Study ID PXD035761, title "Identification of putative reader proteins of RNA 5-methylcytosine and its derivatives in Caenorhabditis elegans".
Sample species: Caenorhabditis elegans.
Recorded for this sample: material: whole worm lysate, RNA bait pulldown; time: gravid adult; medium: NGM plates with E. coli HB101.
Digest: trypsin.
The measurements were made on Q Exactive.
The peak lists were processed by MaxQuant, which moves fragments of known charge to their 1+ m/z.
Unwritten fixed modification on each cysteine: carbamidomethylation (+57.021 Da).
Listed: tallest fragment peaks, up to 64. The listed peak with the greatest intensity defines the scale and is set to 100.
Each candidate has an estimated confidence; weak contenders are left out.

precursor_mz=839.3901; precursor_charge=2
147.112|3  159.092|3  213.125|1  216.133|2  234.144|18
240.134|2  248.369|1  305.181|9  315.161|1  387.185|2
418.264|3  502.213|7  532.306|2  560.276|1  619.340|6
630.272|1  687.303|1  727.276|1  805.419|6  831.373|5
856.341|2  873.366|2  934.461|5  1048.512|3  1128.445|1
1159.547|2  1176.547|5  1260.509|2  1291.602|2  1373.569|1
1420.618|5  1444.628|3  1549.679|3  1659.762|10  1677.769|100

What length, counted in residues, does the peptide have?
Its length is 14 residues.

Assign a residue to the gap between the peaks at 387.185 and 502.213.
The residue mass of aspartate (D) is 115.027, which matches the gap of 115.028.

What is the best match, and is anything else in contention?
1. KEEDQNEWSNLASK (secure)

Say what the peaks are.
147.112 = y(1) +K | 234.144 = y(2) +S | 305.181 = y(3) +A | 418.264 = y(4) +L | 532.306 = y(5) +N | 619.340 = y(6) +S | 805.419 = y(7) +W | 934.461 = y(8) +E | 1048.512 = y(9) +N | 1176.547 = y(10) +Q | 1291.602 = y(11) +D | 1420.618 = y(12) +E | 1549.679 = y(13) +E | 387.185 = b(3) +KEE | 502.213 = b(4) +D | 630.272 = b(5) +Q | 873.366 = b(7) +NE | 1260.509 = b(10) +WSN | 687.303 = b(11)(2+) +L | 1444.628 = b(12) +A | 216.133 = y(2)-H2O | 1159.547 = y(10)-NH3 | 240.134 = b(2)-H2O | 727.276 = b(6)-NH3 | 856.341 = b(7)-NH3 | 1128.445 = b(9)-H2O | 1677.769 = prec | 159.092 = immonium W

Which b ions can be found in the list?
b3, b4, b5, b7, b10, b11 and b12.

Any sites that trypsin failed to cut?
It contains 1, located after K1.

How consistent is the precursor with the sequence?
Since the calculated m/z is 839.3894, the error works out to +0.9 ppm.

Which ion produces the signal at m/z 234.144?
m/z 234.144: y(2), the last 2 residues (SK), charge 1+.